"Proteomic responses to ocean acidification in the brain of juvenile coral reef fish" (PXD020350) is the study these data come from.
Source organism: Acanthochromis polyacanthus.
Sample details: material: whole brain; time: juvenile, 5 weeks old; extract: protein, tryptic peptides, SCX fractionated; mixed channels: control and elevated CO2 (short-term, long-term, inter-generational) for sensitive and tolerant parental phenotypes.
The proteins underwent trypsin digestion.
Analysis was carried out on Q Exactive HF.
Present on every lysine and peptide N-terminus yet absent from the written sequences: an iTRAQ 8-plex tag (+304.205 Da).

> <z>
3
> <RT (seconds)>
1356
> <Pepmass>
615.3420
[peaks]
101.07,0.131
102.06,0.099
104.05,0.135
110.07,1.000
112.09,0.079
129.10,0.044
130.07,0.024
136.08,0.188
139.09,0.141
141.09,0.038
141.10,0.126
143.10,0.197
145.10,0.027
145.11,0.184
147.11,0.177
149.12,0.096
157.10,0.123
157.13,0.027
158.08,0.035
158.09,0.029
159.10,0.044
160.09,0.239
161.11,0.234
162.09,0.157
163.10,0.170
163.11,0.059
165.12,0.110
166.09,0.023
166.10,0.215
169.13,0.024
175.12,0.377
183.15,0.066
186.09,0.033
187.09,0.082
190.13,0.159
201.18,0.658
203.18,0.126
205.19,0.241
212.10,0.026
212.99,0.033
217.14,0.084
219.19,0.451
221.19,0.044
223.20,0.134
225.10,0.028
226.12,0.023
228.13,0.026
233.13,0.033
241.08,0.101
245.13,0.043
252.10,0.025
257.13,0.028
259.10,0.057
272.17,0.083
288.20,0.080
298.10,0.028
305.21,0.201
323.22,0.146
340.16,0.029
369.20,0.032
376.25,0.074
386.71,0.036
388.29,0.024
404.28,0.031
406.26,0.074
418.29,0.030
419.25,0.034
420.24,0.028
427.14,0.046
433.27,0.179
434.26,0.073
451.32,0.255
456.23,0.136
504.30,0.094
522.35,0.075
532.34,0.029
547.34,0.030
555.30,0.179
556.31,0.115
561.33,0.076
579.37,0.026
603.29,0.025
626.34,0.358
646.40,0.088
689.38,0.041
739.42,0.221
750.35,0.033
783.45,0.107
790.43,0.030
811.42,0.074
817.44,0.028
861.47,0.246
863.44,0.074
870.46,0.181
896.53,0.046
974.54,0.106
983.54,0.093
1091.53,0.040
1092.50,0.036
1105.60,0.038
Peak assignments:
* 110.07 = immonium H
* 175.12 = y1
* 626.34 = y6
* 861.47 = b6
* 739.42 = y7
* 305.21 = cleaved tag
* 870.46 = y8
* 555.30 = y5
* 433.27 = b1
* 456.23 = y4
* 104.05 = immonium M
* 101.07 = immonium Q
* 974.54 = b7
* 504.30 = b2
* 983.54 = y9
* 112.09 = immonium R-NH3
* 561.33 = b3
* 689.38 = b4
* 1105.60 = b8
* 369.20 = y3
* 790.43 = b5
* 158.09 = y1-NH3
Sequence: QAGQTALMLAVSHGR 99%
Elemental formula: C71[13C]7H134N25[15N]O23S; Calculated monoisotopic mass: 1843.0041 Da; Precursor error: +0.0 ppm; Share of listed intensity explained: 35%; Bond coverage: 13 of 14; Stretches of unproven order: H13-G14